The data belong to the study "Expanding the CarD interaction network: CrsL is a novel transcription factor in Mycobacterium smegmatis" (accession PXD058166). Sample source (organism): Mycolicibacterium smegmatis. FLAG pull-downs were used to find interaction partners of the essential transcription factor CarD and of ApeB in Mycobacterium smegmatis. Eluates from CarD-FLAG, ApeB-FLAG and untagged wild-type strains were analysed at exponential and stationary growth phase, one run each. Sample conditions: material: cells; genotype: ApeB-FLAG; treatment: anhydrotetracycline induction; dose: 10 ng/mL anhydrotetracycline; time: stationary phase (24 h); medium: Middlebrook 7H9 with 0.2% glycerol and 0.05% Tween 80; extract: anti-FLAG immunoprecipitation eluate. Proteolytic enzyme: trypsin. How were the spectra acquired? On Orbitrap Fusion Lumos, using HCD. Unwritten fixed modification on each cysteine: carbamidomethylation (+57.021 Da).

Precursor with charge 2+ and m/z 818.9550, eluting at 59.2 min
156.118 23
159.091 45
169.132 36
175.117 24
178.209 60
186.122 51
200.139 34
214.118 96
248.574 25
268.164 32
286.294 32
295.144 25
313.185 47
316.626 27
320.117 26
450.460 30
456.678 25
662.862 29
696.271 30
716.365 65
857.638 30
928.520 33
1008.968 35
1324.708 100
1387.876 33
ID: NVVPVAEVLANIDQR
Posterior probability: 90%
Mods: none
Bond coverage: 5 of 14
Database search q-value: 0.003
Species: Mycolicibacterium smegmatis
Measured neutral mass: 1635.895 Da
Order not shown by the fragments: N1-V2, P4-E7, V8-L9, A10-Q14
Fragment annotation:
y_1	175.117
a_2	186.122
b_2	214.118
int PVA	268.164
b_3	313.185
y_12++	662.862
y_6	716.365
y_8	928.520
y_12	1324.708